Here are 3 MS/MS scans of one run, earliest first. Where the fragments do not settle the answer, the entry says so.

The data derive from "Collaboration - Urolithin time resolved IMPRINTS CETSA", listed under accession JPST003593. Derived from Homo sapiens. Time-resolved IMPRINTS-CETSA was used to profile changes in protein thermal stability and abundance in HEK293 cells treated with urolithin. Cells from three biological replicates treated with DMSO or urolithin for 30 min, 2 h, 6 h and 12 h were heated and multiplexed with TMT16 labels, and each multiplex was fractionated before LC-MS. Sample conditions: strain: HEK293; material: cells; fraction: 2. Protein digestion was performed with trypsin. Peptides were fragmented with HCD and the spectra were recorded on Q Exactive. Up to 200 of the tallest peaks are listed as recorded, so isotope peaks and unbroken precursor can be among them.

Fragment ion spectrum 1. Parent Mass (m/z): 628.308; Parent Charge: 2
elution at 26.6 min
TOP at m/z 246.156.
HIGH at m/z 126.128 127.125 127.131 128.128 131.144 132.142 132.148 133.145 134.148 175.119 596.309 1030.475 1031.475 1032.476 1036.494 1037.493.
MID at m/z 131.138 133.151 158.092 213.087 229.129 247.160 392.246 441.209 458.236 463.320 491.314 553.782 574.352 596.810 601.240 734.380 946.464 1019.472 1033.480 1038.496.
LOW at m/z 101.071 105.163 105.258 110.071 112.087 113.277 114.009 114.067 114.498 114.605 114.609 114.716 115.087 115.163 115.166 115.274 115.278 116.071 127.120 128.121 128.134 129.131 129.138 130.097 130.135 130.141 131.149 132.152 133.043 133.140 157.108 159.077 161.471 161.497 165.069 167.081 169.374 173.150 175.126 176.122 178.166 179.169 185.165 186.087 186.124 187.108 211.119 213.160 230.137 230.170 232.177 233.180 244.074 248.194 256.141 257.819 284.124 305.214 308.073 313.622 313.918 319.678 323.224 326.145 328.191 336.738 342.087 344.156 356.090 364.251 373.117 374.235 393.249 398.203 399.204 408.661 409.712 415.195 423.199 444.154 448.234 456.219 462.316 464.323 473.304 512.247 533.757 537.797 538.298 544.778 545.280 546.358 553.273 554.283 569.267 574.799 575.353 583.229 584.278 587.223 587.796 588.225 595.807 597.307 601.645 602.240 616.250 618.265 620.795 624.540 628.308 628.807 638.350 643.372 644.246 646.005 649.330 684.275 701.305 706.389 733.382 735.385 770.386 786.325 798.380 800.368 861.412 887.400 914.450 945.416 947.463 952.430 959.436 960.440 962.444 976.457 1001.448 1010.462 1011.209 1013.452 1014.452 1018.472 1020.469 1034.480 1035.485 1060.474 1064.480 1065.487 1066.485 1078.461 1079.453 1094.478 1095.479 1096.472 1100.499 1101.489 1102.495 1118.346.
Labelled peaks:
175.119 → y1
246.156 → y2
458.236 → y4
618.265 → y5
392.246 → b1
491.314 → b2
638.350 → b3
798.380 → b4
1010.462 → b6
157.108 → y1-H2O
158.092 → y1-NH3
229.129 → y2-NH3
344.156 → y3-NH3
441.209 → y4-NH3
601.240 → y5-NH3
701.305 → y6-CH4SO
800.368 → y7-CH4SO
473.304 → b2-H2O
574.352 → b3-CH4SO
734.380 → b4-CH4SO
946.464 → b6-CH4SO
364.251 → a1
463.320 → a2
770.386 → a4
596.309 → p-CH4SO++
628.308 → p++
213.087 → PD internal
284.124 → PDA internal
308.073 → M[+15.9949]C[+57.0215] internal
373.117 → C[+57.0215]PD internal
444.154 → C[+57.0215]PDA internal
112.087 → R-NH3 immonium
133.043 → C(cam) immonium
305.214 → cleaved tag
126.128 → tag reporter
127.120 → tag reporter
127.125 → tag reporter
127.131 → tag reporter
128.121 → tag reporter
128.128 → tag reporter
128.134 → tag reporter
129.131 → tag reporter
129.138 → tag reporter
130.135 → tag reporter
130.141 → tag reporter
131.138 → tag reporter
131.144 → tag reporter
131.149 → tag reporter
132.142 → tag reporter
132.148 → tag reporter
132.152 → tag reporter
133.140 → tag reporter
133.145 → tag reporter
133.151 → tag reporter
134.148 → tag reporter
176.122 → y1 13C
247.160 → y2 13C
393.249 → b1 13C
464.323 → a2 13C
575.353 → b3-CH4SO 13C
596.810 → p-CH4SO++ 13C
597.307 → p-CH4SO++ 13C2
602.240 → y5-NH3 13C
628.807 → p++ 13C
735.385 → b4-CH4SO 13C
947.463 → b6-CH4SO 13C
Interpretation: [+304.2071]-SVM[+15.9949]C[+57.0215]PDAR
Est. probability: 0.99
Formula: C44[13C]7H87N13[15N]2O17S2 | Taxon: Homo sapiens | Residues the ladder does not order: P5-D6

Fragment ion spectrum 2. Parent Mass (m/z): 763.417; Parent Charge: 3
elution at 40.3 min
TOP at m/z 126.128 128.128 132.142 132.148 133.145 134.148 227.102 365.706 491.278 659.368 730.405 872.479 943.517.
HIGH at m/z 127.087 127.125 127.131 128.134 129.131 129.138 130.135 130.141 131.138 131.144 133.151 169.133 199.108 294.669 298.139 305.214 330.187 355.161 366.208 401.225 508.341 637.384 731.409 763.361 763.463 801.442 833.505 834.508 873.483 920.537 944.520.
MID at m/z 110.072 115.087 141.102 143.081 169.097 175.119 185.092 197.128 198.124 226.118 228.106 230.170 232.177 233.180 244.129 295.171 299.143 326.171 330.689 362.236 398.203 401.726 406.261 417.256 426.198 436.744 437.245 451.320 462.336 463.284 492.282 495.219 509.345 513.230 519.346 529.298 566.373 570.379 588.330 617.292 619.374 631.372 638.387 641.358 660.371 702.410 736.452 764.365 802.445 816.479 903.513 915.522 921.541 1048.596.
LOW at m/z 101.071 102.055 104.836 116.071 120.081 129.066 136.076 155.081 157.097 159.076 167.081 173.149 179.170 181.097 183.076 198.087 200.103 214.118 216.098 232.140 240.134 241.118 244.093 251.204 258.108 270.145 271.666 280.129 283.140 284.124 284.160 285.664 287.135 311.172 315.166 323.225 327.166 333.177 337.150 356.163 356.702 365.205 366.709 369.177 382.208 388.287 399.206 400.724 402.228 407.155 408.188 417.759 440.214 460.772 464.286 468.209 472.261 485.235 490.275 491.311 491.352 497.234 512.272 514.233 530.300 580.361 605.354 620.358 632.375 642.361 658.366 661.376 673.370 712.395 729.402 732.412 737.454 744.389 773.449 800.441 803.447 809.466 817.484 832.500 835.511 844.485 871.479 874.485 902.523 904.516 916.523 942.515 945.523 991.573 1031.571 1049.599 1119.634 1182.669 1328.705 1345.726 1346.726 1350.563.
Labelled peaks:
451.320 → y1
637.384 → y2
736.452 → y3
833.505 → y4
417.256 → y4++
920.537 → y5
460.772 → y5++
991.573 → y6
1048.596 → y7
1119.634 → y8
1345.726 → y10
673.370 → y10++
362.236 → b1
491.278 → b2
588.330 → b3
659.368 → b4
730.405 → b5
801.442 → b6
872.479 → b7
943.517 → b8
619.374 → y2-H2O
620.358 → y2-NH3
816.479 → y4-NH3
902.523 → y5-H2O
903.513 → y5-NH3
1031.571 → y7-NH3
1328.705 → y10-NH3
641.358 → b4-H2O
712.395 → b5-H2O
463.284 → a2
631.372 → a4
702.410 → a5
773.449 → a6
844.485 → a7
915.522 → a8
101.071 → AG-CO internal
115.087 → AA-CO internal
129.066 → AG internal
141.102 → PA-CO internal
143.081 → AA internal
157.097 → SP-CO internal
159.076 → AS internal
167.081 → SP-H2O internal
169.097 → PA internal
169.133 → PV-CO internal
185.092 → SP internal
197.128 → PV internal
198.087 → GAS-H2O internal
199.108 → EP-CO internal
200.103 → AGA internal
214.118 → AAA internal
216.098 → GAS internal
227.102 → EP internal
240.134 → PAA internal
258.108 → EAG internal
280.129 → EPA-H2O internal
284.160 → SPV internal
287.135 → AGAS internal
298.139 → EPA internal
311.172 → PAAA internal
355.161 → PEAG internal
369.177 → EPAA internal
382.208 → PAAAA internal
426.198 → PEAGA internal
513.230 → PEAGAS internal
102.055 → E immonium
305.214 → cleaved tag
126.128 → tag reporter
127.125 → tag reporter
127.131 → tag reporter
128.128 → tag reporter
128.134 → tag reporter
129.131 → tag reporter
129.138 → tag reporter
130.135 → tag reporter
130.141 → tag reporter
131.138 → tag reporter
131.144 → tag reporter
132.142 → tag reporter
132.148 → tag reporter
133.145 → tag reporter
133.151 → tag reporter
134.148 → tag reporter
228.106 → EP internal 13C
299.143 → EPA internal 13C
356.163 → PEAG internal 13C
417.759 → y4++ 13C
464.286 → a2 13C
492.282 → b2 13C
514.233 → PEAGAS internal 13C
632.375 → a4 13C
638.387 → y2 13C
642.361 → b4-H2O 13C
660.371 → b4 13C
661.376 → b4 13C2
731.409 → b5 13C
732.412 → b5 13C2
737.454 → y3 13C
802.445 → b6 13C
803.447 → b6 13C2
817.484 → y4-NH3 13C
834.508 → y4 13C
835.511 → y4 13C2
873.483 → b7 13C
874.485 → b7 13C2
904.516 → y5-NH3 13C
916.523 → a8 13C
921.541 → y5 13C
944.520 → b8 13C
945.523 → b8 13C2
1049.599 → y7 13C
1346.726 → y10 13C
Interpretation: [+304.2071]-GEPAAAAAPEAGASPVE[+57.0215]K[+304.2071]
Est. probability: 0.75

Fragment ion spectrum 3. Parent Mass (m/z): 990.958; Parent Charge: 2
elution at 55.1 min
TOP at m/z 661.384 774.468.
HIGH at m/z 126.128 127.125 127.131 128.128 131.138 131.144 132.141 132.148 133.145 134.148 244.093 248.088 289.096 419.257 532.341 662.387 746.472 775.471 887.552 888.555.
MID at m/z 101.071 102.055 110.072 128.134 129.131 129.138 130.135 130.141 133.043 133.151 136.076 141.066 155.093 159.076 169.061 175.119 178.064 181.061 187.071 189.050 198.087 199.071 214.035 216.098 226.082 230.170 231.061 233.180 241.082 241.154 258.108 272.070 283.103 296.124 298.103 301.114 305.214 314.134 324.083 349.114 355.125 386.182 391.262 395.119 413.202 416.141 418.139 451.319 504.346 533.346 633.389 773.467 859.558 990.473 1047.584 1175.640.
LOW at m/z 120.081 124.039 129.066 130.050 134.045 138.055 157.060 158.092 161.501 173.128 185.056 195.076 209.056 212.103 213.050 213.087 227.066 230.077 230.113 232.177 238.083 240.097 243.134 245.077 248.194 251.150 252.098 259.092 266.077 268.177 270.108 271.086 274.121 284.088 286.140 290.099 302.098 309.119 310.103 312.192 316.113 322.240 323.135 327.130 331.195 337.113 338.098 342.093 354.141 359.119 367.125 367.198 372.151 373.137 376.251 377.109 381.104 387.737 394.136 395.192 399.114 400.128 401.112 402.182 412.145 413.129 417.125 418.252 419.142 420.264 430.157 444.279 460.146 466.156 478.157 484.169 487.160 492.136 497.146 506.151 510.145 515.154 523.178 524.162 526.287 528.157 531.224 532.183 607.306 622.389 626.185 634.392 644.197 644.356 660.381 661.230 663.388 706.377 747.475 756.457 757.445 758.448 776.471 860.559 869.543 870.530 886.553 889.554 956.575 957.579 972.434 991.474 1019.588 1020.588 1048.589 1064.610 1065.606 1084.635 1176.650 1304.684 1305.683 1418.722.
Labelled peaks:
248.088 → y2
419.257 → b1
532.341 → b2
661.384 → b3
774.468 → b4
887.552 → b5
1047.584 → b6
1175.640 → b7
1304.684 → b8
1418.722 → b9
230.077 → y2-H2O
231.061 → y2-NH3
359.119 → y3-H2O
416.141 → y4-H2O
417.125 → y4-NH3
644.356 → b3-NH3
756.457 → b4-H2O
757.445 → b4-NH3
869.543 → b5-H2O
870.530 → b5-NH3
391.262 → a1
504.346 → a2
633.389 → a3
746.472 → a4
859.558 → a5
1019.588 → a6
159.076 → EG-CO internal
169.061 → EG-H2O internal
187.071 → EG internal
216.098 → EN-CO internal
226.082 → EN-H2O internal
230.113 → QE-CO internal
240.097 → QE-H2O internal
243.134 → IE internal
244.093 → EN internal
258.108 → QE internal
274.121 → IC[+57.0215] internal
283.103 → NEG-H2O internal
289.096 → C[+57.0215]Q internal
298.103 → EGE-H2O internal
301.114 → NEG internal
316.113 → EGE internal
354.141 → QEN-H2O internal
355.125 → ENE-H2O internal
372.151 → QEN internal
373.137 → ENE internal
400.128 → C[+57.0215]QE-H2O internal
402.182 → IC[+57.0215]Q internal
418.139 → C[+57.0215]QE internal
430.157 → ENEG internal
531.224 → IC[+57.0215]QE internal
532.183 → C[+57.0215]QEN internal
101.071 → Q immonium
102.055 → E immonium
133.043 → C(cam) immonium
305.214 → cleaved tag
126.128 → tag reporter
127.125 → tag reporter
127.131 → tag reporter
128.128 → tag reporter
128.134 → tag reporter
129.131 → tag reporter
129.138 → tag reporter
130.135 → tag reporter
130.141 → tag reporter
131.138 → tag reporter
131.144 → tag reporter
132.141 → tag reporter
132.148 → tag reporter
133.145 → tag reporter
133.151 → tag reporter
134.148 → tag reporter
134.045 → C(cam) immonium 13C
290.099 → C[+57.0215]Q internal 13C
419.142 → C[+57.0215]QE internal 13C
420.264 → b1 13C
533.346 → b2 13C
634.392 → a3 13C
662.387 → b3 13C
663.388 → b3 13C2
747.475 → a4 13C
758.448 → b4-NH3 13C
775.471 → b4 13C
776.471 → b4 13C2
860.559 → a5 13C
888.555 → b5 13C
889.554 → b5 13C2
1020.588 → a6 13C
1048.589 → b6 13C
1176.650 → b7 13C
1305.683 → b8 13C
Interpretation: [+304.2071]-NIELIC[+57.0215]QENEGEND
Est. probability: 0.99
Formula: C74[13C]7H130N20[15N]2O33S | Taxon: Homo sapiens | Residues the ladder does not order: E10-E12, N13-D14